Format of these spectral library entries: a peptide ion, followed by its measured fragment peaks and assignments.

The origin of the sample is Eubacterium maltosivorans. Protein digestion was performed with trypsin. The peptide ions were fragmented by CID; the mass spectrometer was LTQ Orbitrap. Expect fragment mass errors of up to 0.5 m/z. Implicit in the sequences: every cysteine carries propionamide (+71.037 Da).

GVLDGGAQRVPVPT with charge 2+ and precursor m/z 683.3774
[217.2:8] "y2"
[384.8:4]
[413.3:15] "y4"
[417.4:7]
[494.2:5]
[570.2:4]
[575.0:8]
[575.6:14] "b12++"
[601.4:7]
[603.9:9]
[605.1:9]
[615.6:4]
[619.0:6]
[623.7:8]
[630.6:5]
[632.6:7]
[636.7:6]
[639.1:4]
[640.2:9]
[643.0:5]
[643.7:6]
[653.0:6]
[655.2:4]
[655.8:4]
[659.6:6]
[660.5:4]
[662.8:3]
[664.8:9]
[666.1:9]
[668.6:10] "y6"
[669.6:4] "y6 iso1"
[674.2:37] "parent-H2O++"
[675.1:12]
[711.7:4]
[716.7:5]
[736.2:5]
[756.0:4]
[767.7:8]
[773.1:9]
[796.1:5]
[806.9:4]
[835.1:10]
[840.2:5]
[848.3:5]
[856.8:7]
[863.6:5]
[867.6:5] "y8"
[874.4:5]
[885.3:6]
[894.8:5]
[918.1:4]
[918.9:4]
[953.0:18]
[953.7:20] "b10"
[978.1:4]
[981.6:4] "y10"
[993.4:6]
[1012.6:4]
[1087.1:6]
[1126.2:4]
[1138.6:6]
[1149.5:100] "b12"
[1151.1:6]
[1199.5:5]
Posterior probability: 0.99